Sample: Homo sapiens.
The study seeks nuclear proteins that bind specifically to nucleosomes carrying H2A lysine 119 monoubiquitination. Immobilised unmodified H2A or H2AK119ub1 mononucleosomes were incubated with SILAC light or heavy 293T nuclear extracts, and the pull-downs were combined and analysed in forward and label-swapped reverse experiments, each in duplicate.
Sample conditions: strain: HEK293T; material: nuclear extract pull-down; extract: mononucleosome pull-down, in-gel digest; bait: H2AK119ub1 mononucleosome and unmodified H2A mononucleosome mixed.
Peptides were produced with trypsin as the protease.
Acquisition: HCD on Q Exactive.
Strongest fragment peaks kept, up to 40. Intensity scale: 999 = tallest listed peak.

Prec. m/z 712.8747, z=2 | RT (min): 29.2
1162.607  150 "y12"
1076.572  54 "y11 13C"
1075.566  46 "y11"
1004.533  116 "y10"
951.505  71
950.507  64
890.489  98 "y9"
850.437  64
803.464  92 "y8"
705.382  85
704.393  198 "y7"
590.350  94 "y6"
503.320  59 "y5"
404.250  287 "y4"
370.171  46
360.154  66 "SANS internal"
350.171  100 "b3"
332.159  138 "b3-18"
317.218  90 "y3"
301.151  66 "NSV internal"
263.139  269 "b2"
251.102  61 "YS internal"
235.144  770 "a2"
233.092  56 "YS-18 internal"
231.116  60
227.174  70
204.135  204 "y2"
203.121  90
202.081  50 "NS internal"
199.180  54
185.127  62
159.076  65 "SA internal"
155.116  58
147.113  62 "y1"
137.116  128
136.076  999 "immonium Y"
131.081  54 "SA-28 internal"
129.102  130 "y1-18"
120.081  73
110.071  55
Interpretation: VYSANSVNSVSLGK (0.99)
Formula: C61H101N17O22; Monoisotopic mass: 1423.7307 Da; Mass error: +2.9 ppm; Share of listed intensity explained: 82%; Cleavages seen: 12 of 13; Source protein: Cytosolic carboxypeptidase 1 (AGTPBP1, Q9UPW5); Order taken from the database: V1-Y2